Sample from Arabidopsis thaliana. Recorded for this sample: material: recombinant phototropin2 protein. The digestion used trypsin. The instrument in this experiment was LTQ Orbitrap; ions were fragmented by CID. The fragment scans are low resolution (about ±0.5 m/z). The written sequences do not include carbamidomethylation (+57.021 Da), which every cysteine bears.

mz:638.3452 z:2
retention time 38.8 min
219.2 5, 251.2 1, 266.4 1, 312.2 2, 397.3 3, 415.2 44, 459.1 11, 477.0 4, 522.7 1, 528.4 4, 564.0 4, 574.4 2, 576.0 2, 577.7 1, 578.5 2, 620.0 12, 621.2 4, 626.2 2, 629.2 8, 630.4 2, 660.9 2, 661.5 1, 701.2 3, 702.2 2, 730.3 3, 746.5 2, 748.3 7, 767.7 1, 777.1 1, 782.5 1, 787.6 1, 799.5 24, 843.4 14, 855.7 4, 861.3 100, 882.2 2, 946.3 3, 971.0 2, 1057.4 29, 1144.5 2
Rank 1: DLTFPSSIPVSL [0.99]
Modifications: none; Monoisotopic mass: 1274.6758 Da; Precursor mass error: +0.0 ppm; Share of listed intensity explained: 81%; Cleavages seen: 6 of 11
Peak annotations: 219.2 y2, 397.3 y4-H2O, 415.2 y4, 459.1 b4-H2O, 477.0 b4, 528.4 y5, 629.2 precursor-H2O(2+), 730.3 b7-H2O, 748.3 b7, 799.5 y8, 843.4 b8-H2O, 861.3 b8, 946.3 y9, 1057.4 b10, 1144.5 b11